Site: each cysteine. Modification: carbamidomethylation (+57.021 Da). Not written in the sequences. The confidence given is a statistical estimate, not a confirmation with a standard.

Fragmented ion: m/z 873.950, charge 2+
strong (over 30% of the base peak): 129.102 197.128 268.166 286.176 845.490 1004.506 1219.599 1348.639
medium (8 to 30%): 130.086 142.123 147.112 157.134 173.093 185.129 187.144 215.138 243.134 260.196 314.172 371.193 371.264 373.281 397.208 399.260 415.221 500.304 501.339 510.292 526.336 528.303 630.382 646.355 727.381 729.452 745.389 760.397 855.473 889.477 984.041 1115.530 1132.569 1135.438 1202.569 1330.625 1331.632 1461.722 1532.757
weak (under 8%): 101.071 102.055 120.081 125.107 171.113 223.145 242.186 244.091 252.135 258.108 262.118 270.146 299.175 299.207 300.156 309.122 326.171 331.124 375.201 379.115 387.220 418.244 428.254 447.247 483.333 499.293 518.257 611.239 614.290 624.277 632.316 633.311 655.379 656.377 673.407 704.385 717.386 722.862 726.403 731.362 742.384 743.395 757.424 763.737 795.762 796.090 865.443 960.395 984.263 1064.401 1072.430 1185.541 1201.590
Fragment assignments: 147.112 is y1, 260.196 is y2, 373.281 is y3, 501.339 is y4, 630.382 is y5, 729.452 is y6, 889.477 is y7, 1004.506 is y8, 1132.569 is y9, 1219.599 is y10, 1348.639 is y11, 1461.722 is y12, 731.362 is y12++, 1532.757 is y13, 215.138 is b2, 286.176 is b3, 399.260 is b4, 528.303 is b5, 743.395 is b7, 129.102 is y1-H2O, 130.086 is y1-NH3, 242.186 is y2-H2O, 1115.530 is y9-NH3, 1201.590 is y10-H2O, 1202.569 is y10-NH3, 1330.625 is y11-H2O, 1331.632 is y11-NH3, 722.862 is y12-NH3++, 197.128 is b2-H2O, 268.166 is b3-H2O, 510.292 is b5-H2O, 187.144 is a2, 371.264 is a4, 500.304 is a5, 865.443 is precursor-NH3++, 157.134 is int. AL-CO, 173.093 is int. TA, 185.129 is int. AL, 243.134 is int. LE, 244.091 is int. QD, 258.108 is int. EQ, 314.172 is int. ALE, 331.124 is int. SQD, 371.193 is int. EQL, 415.221 is int. TALE, 101.071 is imm(Q), 102.055 is imm(E)
Suggested sequence: LTALESQDCVEQLLK (99%)
Formula: C74H127N19O27S; Backbone bonds with an ion: 13 of 14; Protein: Serine/threonine-protein phosphatase 6 regulatory subunit 2 (PPP6R2, O75170); Species: Homo sapiens

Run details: Taxon: Homo sapiens. Spectra were acquired by HCD fragmentation.